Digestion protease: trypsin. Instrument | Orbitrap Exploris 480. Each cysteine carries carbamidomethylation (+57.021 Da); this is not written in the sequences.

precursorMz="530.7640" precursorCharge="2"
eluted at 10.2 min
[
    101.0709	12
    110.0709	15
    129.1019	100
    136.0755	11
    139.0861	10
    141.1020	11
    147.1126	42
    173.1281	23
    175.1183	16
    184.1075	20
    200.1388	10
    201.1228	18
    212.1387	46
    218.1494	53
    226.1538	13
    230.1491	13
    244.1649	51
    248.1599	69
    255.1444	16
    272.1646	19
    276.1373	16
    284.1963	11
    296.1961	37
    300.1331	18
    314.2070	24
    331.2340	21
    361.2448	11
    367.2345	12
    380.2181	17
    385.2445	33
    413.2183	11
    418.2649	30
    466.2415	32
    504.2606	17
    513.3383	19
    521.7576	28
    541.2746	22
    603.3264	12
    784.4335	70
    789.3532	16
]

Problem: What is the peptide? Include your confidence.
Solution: EGDRVTMPR (confidence 99%)

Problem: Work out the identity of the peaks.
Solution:
m/z 175.1183: y1
m/z 504.2606: y4
m/z 603.3264: y5
m/z 380.2181: y6 2+
m/z 466.2415: y8 2+
m/z 789.3532: b7
m/z 255.1444: y2-NH3
m/z 521.7576: parent-H2O 2+

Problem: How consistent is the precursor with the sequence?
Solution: Theoretical m/z 530.7638; mass error +0.3 ppm.

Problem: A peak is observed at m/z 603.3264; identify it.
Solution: m/z 603.3264, ion y5, the last 5 residues (VTMPR), charge 1+.